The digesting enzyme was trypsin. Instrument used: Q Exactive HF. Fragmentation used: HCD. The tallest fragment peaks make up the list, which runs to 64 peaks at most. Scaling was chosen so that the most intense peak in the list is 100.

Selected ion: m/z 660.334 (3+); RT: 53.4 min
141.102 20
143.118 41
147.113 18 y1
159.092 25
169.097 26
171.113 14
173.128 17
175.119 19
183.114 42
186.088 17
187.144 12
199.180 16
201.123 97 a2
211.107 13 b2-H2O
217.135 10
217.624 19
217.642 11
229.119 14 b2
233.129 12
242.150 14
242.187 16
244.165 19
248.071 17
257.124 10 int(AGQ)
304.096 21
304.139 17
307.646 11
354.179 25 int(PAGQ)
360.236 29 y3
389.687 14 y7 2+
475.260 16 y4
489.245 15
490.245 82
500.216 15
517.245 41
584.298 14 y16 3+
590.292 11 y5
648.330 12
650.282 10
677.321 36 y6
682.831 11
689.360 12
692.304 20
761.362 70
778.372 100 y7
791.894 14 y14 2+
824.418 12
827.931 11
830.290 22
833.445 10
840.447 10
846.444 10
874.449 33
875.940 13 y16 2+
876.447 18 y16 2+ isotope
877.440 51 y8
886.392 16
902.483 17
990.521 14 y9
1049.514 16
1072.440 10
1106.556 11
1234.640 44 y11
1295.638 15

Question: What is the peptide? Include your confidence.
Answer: EVPAGQYPFIVTSDDGRK 0.99